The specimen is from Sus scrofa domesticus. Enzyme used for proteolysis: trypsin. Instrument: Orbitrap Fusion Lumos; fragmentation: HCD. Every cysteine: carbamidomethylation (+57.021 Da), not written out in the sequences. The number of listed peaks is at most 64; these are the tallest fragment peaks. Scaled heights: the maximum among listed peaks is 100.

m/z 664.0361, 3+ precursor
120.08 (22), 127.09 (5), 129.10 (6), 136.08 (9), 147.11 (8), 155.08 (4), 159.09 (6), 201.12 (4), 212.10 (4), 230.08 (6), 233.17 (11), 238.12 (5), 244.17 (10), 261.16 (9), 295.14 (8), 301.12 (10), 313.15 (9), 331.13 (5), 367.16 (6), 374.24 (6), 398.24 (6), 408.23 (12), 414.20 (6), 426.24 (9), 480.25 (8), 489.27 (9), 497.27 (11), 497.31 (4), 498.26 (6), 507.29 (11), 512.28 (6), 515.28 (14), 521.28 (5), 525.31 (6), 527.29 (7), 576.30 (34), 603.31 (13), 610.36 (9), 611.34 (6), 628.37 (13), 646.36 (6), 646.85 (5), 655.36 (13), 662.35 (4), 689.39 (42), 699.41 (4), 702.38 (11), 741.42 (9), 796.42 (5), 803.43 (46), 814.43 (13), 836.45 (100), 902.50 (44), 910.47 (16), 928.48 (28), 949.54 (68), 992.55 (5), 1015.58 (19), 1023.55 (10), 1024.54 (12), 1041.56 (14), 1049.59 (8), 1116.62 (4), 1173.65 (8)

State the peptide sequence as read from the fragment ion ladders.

At charge 3+, a precursor m/z of 664.0361 gives a neutral mass of 1989.086 Da.

The y series is read from the C-terminus and starts from water plus a proton (19.018):
y1 147.11: +128.09 = K
y3 374.24: +227.13 = tentatively A + R, or L/I + N, or Q + V, order unknown
y4 489.27: +115.03 = D
y5 576.30: +87.03 = S
y6 689.39: +113.09 = L/I
y7 836.45: +147.06 = F
y8 949.54: +113.09 = L/I
The whole peptide (MH+) lies 1040.55 above the last y ion, matching a gap that this step does not resolve

The b-ion series, read from the N-terminus, with a start of 1.007 (one proton):
b 515.28: +514.27 = a gap that this step does not resolve
b 628.37: +113.09 = L/I
b 699.41: +71.04 = A
b 814.43: +115.02 = D
b 928.48: +114.05 = N
b 1041.56: +113.08 = L/I

Putting the steps together: (514.27 Da)LADNLLFLSD(227.13 Da)K. This is not a full sequence. Each L may be isoleucine.

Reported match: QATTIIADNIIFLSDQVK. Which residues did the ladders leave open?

- QATTI: calculated 514.275, observed 514.27
- QV: calculated 227.127, observed 227.13
Calculated mass 1989.078 Da; observed 1989.086 Da.

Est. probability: 0.99
Fragment ions: 120.08 = imm. F, 129.10 = y1-H2O, 147.11 = y1, 201.12 = internal LS, 230.08 = internal DN, 233.17 = internal IF-CO, 261.16 = internal IF, 301.12 = internal ADN, 331.13 = internal SDQ, 374.24 = y3, 414.20 = internal IADN, 489.27 = y4, 497.27 = b5-H2O, 498.26 = b5-NH3, 515.28 = b5, 576.30 = y5, 610.36 = b6-H2O, 611.34 = b6-NH3, 628.37 = b6, 689.39 = y6, 699.41 = b7, 796.42 = b8-H2O, 814.43 = b8, 836.45 = y7, 910.47 = b9-H2O, 928.48 = b9, 949.54 = y8, 1023.55 = b10-H2O, 1024.54 = b10-NH3, 1041.56 = b10